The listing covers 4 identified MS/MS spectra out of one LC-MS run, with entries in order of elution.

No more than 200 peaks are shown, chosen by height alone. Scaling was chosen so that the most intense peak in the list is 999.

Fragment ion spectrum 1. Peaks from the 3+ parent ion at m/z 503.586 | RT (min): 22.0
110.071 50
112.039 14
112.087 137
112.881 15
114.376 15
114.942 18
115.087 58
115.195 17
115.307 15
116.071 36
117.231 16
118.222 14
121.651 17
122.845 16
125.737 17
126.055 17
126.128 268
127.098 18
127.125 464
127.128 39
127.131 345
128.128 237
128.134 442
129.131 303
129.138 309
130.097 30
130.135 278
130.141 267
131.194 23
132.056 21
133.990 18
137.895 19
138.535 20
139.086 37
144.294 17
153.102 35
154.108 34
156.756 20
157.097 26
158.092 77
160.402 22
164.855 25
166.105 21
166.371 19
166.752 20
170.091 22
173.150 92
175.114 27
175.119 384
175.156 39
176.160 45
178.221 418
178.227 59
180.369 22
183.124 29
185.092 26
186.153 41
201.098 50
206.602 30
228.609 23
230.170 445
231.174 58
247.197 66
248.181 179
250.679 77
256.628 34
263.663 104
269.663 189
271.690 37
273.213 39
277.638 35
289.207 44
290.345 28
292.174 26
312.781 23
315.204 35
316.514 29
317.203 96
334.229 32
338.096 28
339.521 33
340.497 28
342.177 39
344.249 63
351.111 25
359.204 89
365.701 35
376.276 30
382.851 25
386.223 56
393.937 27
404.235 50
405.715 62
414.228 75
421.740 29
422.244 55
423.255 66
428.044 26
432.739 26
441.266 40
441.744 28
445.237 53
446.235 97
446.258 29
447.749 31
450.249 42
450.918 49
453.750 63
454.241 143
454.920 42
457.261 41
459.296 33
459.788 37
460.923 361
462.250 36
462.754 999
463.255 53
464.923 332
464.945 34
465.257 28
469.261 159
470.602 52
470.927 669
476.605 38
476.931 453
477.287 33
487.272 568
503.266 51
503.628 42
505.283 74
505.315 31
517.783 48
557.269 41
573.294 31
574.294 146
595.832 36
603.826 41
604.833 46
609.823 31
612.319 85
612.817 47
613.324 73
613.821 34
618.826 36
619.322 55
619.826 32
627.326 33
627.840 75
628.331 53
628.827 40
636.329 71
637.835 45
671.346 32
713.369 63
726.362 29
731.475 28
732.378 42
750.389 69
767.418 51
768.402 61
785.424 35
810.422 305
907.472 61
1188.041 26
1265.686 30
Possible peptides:
* (+229.16)-SST(+79.97)PPRQSPSR | very likely, 95%
Chemical formula: C56[13C]4H103N19[15N]O23P | Explained intensity: 55% | From protein: Serine/arginine repetitive matrix protein 2 (Srrm2, Q8BTI8) | Protein positions: 875-885 | Taxon: Mus musculus
What each peak is: y8++ (462.75); prec-H3PO4+++ (470.93); b3-H3PO4 (487.27); reporter (127.13); whole tag (230.17); reporter (128.13); y1 (175.12); reporter (127.13); reporter (129.14); y7-NH3 (810.42); reporter (129.13); reporter (130.14); reporter (126.13); reporter (130.14); reporter (128.13); y5 (574.29); y8-NH3++ (454.24); Imm-R-NH3 (112.09); y4 (446.24); b1 (317.20); y3 (359.20); y1-NH3 (158.09); y7++ (414.23); y8-H2O++ (453.75); y6-NH3 (713.37); y7-NH3++ (405.72); y8-NH3 (907.47); whole tag M+1 (231.17); b2-H2O (386.22); y8++ M+1 (463.26); b2 (404.24); a1 (289.21); y5-NH3 (557.27); reporter (127.13); y3-NH3 (342.18); b10-H3PO4++ (618.83); y6++ (365.70); int(SP-CO) (157.10); int(SP) (185.09)

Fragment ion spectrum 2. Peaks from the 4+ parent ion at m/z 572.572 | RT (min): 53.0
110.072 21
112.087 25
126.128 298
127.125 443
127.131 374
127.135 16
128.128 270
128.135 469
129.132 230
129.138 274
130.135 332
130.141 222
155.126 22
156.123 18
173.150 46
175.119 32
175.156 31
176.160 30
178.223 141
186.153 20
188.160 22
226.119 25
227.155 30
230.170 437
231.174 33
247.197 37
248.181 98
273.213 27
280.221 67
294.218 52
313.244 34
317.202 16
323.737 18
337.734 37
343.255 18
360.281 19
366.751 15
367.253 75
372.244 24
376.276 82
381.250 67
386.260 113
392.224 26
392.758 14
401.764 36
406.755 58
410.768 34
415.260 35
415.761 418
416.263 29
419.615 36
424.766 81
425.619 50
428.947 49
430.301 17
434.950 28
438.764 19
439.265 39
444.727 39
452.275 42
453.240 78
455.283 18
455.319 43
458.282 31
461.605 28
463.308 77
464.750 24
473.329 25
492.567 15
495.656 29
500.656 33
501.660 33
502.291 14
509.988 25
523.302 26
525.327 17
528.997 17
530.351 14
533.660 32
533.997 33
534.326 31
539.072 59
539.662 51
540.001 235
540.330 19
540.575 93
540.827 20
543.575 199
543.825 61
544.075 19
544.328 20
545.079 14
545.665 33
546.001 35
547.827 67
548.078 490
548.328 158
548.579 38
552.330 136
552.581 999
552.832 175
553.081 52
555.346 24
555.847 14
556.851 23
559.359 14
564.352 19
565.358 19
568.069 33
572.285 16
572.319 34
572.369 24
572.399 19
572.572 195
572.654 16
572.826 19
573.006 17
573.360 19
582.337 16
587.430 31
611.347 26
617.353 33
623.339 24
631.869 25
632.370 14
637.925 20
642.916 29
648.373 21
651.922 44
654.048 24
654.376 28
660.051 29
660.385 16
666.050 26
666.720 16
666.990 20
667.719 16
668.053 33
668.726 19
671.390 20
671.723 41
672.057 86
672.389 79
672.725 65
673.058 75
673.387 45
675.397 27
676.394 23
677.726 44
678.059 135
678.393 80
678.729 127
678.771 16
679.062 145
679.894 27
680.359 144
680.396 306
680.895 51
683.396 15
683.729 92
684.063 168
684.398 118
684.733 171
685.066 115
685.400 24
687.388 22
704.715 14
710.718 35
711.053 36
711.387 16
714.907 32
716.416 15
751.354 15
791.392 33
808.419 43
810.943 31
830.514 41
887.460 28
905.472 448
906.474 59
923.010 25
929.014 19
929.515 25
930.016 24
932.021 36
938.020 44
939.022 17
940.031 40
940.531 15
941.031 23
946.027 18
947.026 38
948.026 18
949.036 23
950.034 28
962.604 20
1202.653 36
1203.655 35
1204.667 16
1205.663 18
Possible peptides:
* (+229.16)-K(+229.16)SSS(+79.97)PK(+229.16)PQGC(+57.02)SK(+229.16) | very likely, 95%
Chemical formula: C84[13C]16H172N21[15N]4O30PS | Explained intensity: 47% | From protein: G patch domain-containing protein 8 (Gpatch8, A2A6A1) | Protein positions: 436-447 | Taxon: Mus musculus
What each peak is: prec-H3PO4++++ (548.08); reporter (128.14); y6 (905.47); reporter (127.13); whole tag (230.17); b4-H3PO4++ (415.76); reporter (127.13); reporter (130.14); y8++ (680.40); reporter (126.13); reporter (129.14); reporter (128.13); reporter (129.13); reporter (130.14); prec++++ (572.57); prec-H3PO4++++ M+1 (548.33); y4 (680.36); y1 (376.28); y6++ (453.24); y2 (463.31); b3++ (381.25); y6 M+1 (906.47); b1++ (294.22); y8++ M+1 (680.90); y5 (808.42); b4-H3PO4 (830.51); y6-NH3++ (444.73); prec-H3PO4++++ M+2 (548.58); b2++ (337.73); prec-H2O++++ (568.07); y5-NH3 (791.39); whole tag M+1 (231.17); y9-H3PO4++ (714.91); b1 (587.43); b4-H3PO4++ M+1 (416.26); b6-H3PO4++ (642.92); b6+++ (461.61); y6-H2O (887.46); y7++ (631.87); y3 (623.34); b3-H2O++ (372.24); b4++ (464.75); y8-H2O++ (671.39); prec++++ M+1 (572.83); reporter (127.14); b6-NH3++ (683.40); y7++ M+1 (632.37)

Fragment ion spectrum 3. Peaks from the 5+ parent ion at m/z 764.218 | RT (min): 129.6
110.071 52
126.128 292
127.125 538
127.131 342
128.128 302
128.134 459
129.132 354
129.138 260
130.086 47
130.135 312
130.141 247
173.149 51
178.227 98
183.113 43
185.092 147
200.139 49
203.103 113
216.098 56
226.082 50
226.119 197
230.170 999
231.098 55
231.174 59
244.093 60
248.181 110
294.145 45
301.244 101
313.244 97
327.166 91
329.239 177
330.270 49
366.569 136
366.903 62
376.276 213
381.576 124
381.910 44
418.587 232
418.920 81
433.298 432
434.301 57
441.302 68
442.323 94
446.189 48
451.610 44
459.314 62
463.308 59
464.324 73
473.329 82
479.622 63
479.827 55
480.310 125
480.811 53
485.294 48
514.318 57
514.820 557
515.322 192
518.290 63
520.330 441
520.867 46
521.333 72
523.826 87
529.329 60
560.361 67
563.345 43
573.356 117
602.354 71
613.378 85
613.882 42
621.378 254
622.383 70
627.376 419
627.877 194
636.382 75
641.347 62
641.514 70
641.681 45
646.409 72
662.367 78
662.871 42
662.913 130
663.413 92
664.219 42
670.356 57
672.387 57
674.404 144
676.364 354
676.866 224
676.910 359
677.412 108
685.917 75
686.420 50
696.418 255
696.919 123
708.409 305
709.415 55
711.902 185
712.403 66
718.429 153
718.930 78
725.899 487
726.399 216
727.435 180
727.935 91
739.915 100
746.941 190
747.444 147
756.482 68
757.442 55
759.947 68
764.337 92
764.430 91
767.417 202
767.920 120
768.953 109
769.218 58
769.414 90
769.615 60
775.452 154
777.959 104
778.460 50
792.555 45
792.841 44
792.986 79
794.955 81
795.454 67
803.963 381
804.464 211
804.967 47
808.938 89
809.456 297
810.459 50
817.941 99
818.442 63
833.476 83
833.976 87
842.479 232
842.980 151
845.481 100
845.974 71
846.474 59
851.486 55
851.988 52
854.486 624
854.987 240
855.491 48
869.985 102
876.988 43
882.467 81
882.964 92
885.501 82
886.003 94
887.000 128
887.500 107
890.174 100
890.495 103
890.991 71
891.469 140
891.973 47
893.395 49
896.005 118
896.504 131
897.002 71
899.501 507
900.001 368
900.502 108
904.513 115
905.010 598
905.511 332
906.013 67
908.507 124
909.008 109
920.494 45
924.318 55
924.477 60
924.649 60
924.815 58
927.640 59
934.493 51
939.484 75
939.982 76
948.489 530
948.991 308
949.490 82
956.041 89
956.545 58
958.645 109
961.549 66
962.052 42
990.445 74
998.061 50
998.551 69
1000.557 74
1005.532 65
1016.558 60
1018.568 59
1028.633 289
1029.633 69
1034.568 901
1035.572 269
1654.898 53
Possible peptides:
* (+229.16)-VLC(+57.02)K(+229.16)S(+79.97)PQVTTENITTNTK(+229.16)PQTSTSGK(+229.16) | near certain, 99%
Chemical formula: C149[13C]16H283N38[15N]4O55PS | Explained intensity: 74% | From protein: Proliferation marker protein Ki-67 (Mki67, E9PVX6) | Protein positions: 996-1021 | Taxon: Mus musculus
What each peak is: whole tag (230.17); y8 (1034.57); y12++ (854.49); y13++ (905.01); b5-H3PO4++ (514.82); reporter (127.13); b12++ (948.49); b12-H3PO4++ (899.50); b8++ (725.90); reporter (128.13); y3 (520.33); y2 (433.30); b7-H3PO4++ (627.38); y11++ (803.96); b12-H3PO4++ M+1 (900.00); b8-H3PO4++ (676.91); reporter (129.13); b7++ (676.36); reporter (127.13); y13++ M+1 (905.51); reporter (130.14); b12++ M+1 (948.99); y5 (708.41); reporter (128.13); y6 (809.46); reporter (126.13); b5-H3PO4 (1028.63); y8 M+1 (1035.57); reporter (129.14); y9++ (696.42); y4 (621.38); reporter (130.14); y12++ M+1 (854.99); b11-H3PO4++ (842.48); b7++ M+1 (676.87); b8++ M+1 (726.40); y1 (376.28); y11++ M+1 (804.46); b9-H2O++ (767.42); int(PQ) (226.12); b7-H3PO4++ M+1 (627.88); b5-H3PO4++ M+1 (515.32); y10++ (746.94); b9-H3PO4++ (727.44); b1 (329.24); b11-H3PO4++ M+1 (842.98); y10++ M+1 (747.44); int(TT-H2O) (185.09); int(TNTK(+229.16)) (674.40); b11++ (891.47); y13-H2O++ M+1 (896.50); b4++ (480.31); y9++ M+1 (696.92); b9-H2O++ M+1 (767.92); y13-H2O++ (896.01); int(NTK(+229.16)) (573.36); int(TT) (203.10); b12-H3PO4++ M+2 (900.50); b8-H3PO4++ M+1 (677.41); b10-H3PO4++ (777.96); a1 (301.24); y12-H2O++ (845.48); b10-H2O++ (817.94); b2 (442.32); b11-H2O++ M+1 (882.96); b9-H3PO4++ M+1 (727.94); int(PQT) (327.17); b13-H3PO4++ (956.04); b12++ M+2 (949.49); y11-H2O++ (794.96); b11-H2O++ (882.47); b12-H2O++ M+1 (939.98); b12-H2O++ (939.48); y3 M+1 (521.33); b3 (602.35); y13-H2O++ M+2 (897.00); y4 M+1 (622.38); b5-H3PO4 M+1 (1029.63); int(TK(+229.16)-H2O) (441.30); y13++ M+2 (906.01); y11-H2O++ M+1 (795.45); y14++ (961.55); b10-H2O++ M+1 (818.44); int(TK(+229.16)) (459.31); int(EN) (244.09); y8-H2O (1016.56); y15++ (1018.57); whole tag M+1 (231.17); b13-H3PO4++ M+1 (956.55); y2 M+1 (434.30); int(TN) (216.10); int(TE) (231.10); y5 M+1 (709.42); b4++ M+1 (480.81); y6 M+1 (810.46); int(EN-H2O) (226.08); b10-H3PO4++ M+1 (778.46); int(TTEN) (446.19); y12++ M+2 (855.49); b11++ M+1 (891.97); y11++ M+2 (804.97); y7-NH3 (920.49); b6-H3PO4++ (563.35); y14++ M+1 (962.05)

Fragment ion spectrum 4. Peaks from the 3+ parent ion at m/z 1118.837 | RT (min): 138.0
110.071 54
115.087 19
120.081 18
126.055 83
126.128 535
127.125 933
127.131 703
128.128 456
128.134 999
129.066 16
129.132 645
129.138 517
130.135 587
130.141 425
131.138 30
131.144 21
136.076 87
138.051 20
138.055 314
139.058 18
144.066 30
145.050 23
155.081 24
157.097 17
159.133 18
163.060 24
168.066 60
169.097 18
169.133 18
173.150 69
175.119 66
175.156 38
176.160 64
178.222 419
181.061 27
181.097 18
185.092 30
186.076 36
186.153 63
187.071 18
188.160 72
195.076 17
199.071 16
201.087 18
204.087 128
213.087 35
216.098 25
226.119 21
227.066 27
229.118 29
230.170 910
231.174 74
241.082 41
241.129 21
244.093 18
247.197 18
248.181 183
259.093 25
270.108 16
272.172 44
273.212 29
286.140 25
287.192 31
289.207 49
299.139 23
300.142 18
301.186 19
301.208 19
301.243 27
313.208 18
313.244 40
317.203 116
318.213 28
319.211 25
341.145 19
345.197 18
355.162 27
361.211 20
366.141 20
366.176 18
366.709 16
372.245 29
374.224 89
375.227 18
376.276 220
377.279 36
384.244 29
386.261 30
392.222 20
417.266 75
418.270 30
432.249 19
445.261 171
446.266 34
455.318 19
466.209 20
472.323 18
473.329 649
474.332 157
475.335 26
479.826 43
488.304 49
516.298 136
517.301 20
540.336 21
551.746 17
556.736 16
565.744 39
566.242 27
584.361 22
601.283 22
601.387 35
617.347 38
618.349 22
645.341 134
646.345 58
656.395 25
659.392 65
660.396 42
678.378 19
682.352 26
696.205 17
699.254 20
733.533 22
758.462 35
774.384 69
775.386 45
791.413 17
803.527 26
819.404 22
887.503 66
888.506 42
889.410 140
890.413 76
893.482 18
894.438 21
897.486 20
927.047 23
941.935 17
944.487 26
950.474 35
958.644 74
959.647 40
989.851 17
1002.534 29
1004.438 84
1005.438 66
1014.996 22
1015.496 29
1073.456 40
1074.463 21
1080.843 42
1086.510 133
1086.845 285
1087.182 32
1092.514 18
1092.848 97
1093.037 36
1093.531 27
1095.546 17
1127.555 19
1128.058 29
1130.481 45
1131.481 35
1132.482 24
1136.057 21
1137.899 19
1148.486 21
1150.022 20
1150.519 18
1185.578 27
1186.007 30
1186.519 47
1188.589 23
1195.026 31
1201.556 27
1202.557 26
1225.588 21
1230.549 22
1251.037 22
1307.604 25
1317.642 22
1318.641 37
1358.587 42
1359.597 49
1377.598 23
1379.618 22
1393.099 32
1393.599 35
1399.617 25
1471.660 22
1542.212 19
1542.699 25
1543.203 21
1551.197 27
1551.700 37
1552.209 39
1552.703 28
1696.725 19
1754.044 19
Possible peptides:
* (+229.16)-SGAAEEDDS(+79.97)GVEVYYREGEDEVGEPK(+229.16) | very likely, 95%
Chemical formula: C133[13C]8H215N32[15N]2O58P | Explained intensity: 66% | From protein: Protein RRP5 homolog (Pdcd11, Q6NS46) | Protein positions: 1482-1507 | Taxon: Mus musculus
What each peak is: reporter (128.13); reporter (127.13); whole tag (230.17); reporter (127.13); y2 (473.33); reporter (129.13); reporter (130.14); reporter (126.13); reporter (129.14); reporter (128.13); reporter (130.14); y1 (376.28); b3 (445.26); y2 M+1 (474.33); b7 (889.41); b4 (516.30); b5 (645.34); b1 (317.20); b2 (374.22); Imm-Y (136.08); b8 (1004.44); b7 M+1 (890.41); a3 (417.27); whole tag M+1 (231.17); b6 (774.38); b8 M+1 (1005.44); y6 (887.50); y4 (659.39); b5 M+1 (646.35); a1 (289.21); a4 (488.30); b12-H3PO4 M+1 (1359.60); b10-H3PO4 (1130.48); b6 M+1 (775.39); y4 M+1 (660.40); b12-H3PO4 (1358.59); y6 M+1 (888.51); b9-H3PO4 (1073.46); a5 (617.35); y1 M+1 (377.28); y5 (758.46); b10-H3PO4 M+1 (1131.48); b3 M+1 (446.27); a3 M+1 (418.27); reporter (131.14); y7 (1002.53); y2 M+2 (475.34); int(GVE) (286.14); b10-H3PO4 M+2 (1132.48); y9 (1188.59); a5 M+1 (618.35); y10 (1317.64); y3-H2O (584.36); b9-H3PO4 M+1 (1074.46); reporter (131.14); b4 M+1 (517.30); y2-H2O (455.32); b2 M+1 (375.23)

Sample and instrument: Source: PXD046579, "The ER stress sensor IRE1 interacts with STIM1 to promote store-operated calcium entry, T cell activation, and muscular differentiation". Source organism: Mus musculus. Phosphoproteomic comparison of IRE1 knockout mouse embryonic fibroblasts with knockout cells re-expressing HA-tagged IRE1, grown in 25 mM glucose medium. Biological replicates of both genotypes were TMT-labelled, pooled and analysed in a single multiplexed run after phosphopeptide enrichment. Sample conditions: strain: mouse embryonic fibroblasts; material: cells; medium: 25 mM glucose medium; extract: Fe-NTA phosphopeptide enrichment; mixed genotypes: IRE1 knockout and IRE1 knockout with IRE1-HA re-expression. Proteins were subjected to digestion with trypsin. Instrument and fragmentation method: Orbitrap Fusion Lumos, HCD.